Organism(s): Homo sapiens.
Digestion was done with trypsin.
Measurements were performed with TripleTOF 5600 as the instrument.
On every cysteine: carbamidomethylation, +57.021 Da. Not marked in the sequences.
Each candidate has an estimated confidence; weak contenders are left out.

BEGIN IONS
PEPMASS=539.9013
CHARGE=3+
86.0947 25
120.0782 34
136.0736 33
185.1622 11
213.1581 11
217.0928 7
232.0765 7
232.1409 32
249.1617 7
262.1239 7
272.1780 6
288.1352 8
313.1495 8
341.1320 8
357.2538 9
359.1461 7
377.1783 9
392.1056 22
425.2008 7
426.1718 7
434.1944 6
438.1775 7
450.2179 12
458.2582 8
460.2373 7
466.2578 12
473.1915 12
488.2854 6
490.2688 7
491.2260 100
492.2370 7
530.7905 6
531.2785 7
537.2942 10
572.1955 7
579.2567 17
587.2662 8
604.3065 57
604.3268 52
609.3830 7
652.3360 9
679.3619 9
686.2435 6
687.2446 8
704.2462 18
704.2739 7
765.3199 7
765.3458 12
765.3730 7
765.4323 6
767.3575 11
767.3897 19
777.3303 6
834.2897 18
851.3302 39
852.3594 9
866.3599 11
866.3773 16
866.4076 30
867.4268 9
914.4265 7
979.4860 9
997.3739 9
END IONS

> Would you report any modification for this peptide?
Modifications to report: none.

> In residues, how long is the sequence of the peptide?
14 amino acid residues.

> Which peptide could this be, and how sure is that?
CACPTNFYLGSDGR
Certainty: 99%
Not ruled out: none close

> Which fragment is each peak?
{"y5+": 491.2260, "y6+": 604.3065, "b7+": 851.3302, "F immonium": 120.0782, "Y immonium": 136.0736, "y2+": 232.1409, "L/I immonium": 86.0947, "b3+": 392.1056, "b6+": 704.2462, "b7-NH3+": 834.2897, "y7+": 767.3575, "b8-NH3+": 997.3739, "PTN internal": 313.1495, "y8+": 914.4265, "b2+": 232.0765, "b5-H2O+": 572.1955, "b6-H2O+": 686.2435, "y4+": 434.1944}